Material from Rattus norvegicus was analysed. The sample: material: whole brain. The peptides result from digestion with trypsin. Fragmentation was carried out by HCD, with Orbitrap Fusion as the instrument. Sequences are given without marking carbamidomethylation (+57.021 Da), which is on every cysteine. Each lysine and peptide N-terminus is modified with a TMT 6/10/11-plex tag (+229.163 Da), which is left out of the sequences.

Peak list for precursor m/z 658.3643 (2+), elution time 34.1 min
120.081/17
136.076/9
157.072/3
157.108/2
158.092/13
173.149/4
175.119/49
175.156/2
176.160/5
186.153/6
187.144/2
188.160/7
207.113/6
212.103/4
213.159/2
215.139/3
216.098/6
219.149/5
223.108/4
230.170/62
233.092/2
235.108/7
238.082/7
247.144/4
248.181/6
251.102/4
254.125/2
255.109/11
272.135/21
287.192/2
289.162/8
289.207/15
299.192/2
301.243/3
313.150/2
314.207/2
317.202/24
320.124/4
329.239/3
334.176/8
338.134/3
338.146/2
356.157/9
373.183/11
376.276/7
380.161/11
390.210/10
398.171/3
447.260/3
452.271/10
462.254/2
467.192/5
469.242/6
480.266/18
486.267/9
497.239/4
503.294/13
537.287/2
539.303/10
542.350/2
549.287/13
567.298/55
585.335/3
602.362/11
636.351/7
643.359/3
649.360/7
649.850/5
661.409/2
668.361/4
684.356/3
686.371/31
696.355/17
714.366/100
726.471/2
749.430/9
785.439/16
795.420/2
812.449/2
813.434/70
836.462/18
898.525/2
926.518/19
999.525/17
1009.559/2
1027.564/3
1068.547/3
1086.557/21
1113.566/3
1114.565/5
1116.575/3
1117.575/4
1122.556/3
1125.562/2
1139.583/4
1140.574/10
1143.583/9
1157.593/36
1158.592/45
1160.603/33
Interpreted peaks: 175.119 -> y1 +R | 289.162 -> y2 +N | 390.210 -> y3 +T | 503.294 -> y4 +L | 602.362 -> y5 +V | 749.430 -> y6 +F | 836.462 -> y7 +S | 999.525 -> y8 +Y | 317.202 -> b1 +S | 480.266 -> b2 +Y | 567.298 -> b3 +S | 714.366 -> b4 +F | 813.434 -> b5 +V | 926.518 -> b6 +L | 1027.564 -> b7 +T | 157.108 -> y1-H2O | 158.092 -> y1-NH3 | 272.135 -> y2-NH3 | 373.183 -> y3-NH3 | 486.267 -> y4-NH3 | 585.335 -> y5-NH3 | 462.254 -> b2-H2O | 549.287 -> b3-H2O | 696.355 -> b4-H2O | 795.420 -> b5-H2O | 1009.559 -> b7-H2O | 289.207 -> a1 | 452.271 -> a2 | 539.303 -> a3 | 686.371 -> a4 | 785.439 -> a5 | 898.525 -> a6 | 649.360 -> parent-H2O^2+ | 649.850 -> parent-NH3^2+ | 187.144 -> internal-LT-CO | 207.113 -> internal-SF-CO | 213.159 -> internal-VL | 215.139 -> internal-LT | 216.098 -> internal-TN | 219.149 -> internal-FV-CO | 223.108 -> internal-YS-CO | 233.092 -> internal-YS-H2O | 235.108 -> internal-SF | 247.144 -> internal-FV | 251.102 -> internal-YS | 314.207 -> internal-VLT | 334.176 -> internal-SFV | 380.161 -> internal-YSF-H2O | 398.171 -> internal-YSF | 447.260 -> internal-SFVL | 497.239 -> internal-YSFV | 120.081 -> imm F | 136.076 -> imm Y | 230.170 -> cleaved tag
Possible identities:
* SYSFVLTNR | 0.99
Modified residues: only the fixed ones | Calculated mass: 1314.7135 Da | Error: +0.4 ppm | Intensity explained: 71% | Backbone bonds with an ion: 8 of 8 | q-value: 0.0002 | Protein: protein-tyrosine-phosphatase (Ptprd, A0ABK0LD14) | Residues: 1083-1091 | Taxon: Rattus norvegicus | Observed mass: 1314.714 Da | Order taken from the database: none